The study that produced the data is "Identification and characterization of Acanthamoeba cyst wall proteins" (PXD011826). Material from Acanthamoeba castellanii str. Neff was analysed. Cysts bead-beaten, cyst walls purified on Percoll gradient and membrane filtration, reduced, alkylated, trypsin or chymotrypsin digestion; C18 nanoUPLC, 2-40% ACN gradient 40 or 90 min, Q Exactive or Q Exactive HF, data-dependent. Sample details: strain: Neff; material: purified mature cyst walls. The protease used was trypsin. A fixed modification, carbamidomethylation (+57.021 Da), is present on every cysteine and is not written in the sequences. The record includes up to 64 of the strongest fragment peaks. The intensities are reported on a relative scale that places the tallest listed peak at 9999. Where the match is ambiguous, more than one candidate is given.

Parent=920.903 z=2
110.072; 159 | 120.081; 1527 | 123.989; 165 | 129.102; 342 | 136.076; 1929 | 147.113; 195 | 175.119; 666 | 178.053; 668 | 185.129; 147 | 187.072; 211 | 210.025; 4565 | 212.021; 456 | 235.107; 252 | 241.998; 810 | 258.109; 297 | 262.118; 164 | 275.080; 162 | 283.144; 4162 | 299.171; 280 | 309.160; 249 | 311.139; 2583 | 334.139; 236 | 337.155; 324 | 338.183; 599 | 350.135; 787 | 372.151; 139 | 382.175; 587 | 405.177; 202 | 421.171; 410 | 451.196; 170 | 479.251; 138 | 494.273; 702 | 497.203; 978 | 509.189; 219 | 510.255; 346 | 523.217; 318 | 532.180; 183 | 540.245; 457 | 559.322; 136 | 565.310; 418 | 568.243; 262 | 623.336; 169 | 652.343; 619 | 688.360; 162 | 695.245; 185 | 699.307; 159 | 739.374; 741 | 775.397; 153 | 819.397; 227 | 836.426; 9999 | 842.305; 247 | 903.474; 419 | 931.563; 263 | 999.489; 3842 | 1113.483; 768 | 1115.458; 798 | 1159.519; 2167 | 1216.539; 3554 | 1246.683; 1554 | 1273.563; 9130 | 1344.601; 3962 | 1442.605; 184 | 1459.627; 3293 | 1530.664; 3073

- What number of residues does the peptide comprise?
  Peptide length = 17 residues.

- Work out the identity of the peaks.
  y(1) 175.119, y(2) 338.183, y(4) 494.273, y(5) 565.310, y(6) 652.343, y(7) 739.374, y(8) 836.426, y(9) 999.489, y(10) 1159.519, y(11) 1216.539, y(12) 1273.563, y(13) 1344.601, y(14) 1459.627, y(15) 1530.664, b(2) 311.139, b(3) 382.175, b(4) 497.203, b(5) 568.243, y(8)-NH3 819.397, y(14)-NH3 1442.605, a(2) 283.144, a(5) 540.245, int(AD) 187.072, int(YA) 235.107, int(ADA) 258.109, int(GGC) 275.080, int(YAD) 350.135, int(YADA) 421.171, F immonium 120.081, Y immonium 136.076

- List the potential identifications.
  #1 FYADAGGCYPSSAGVYR: 0.99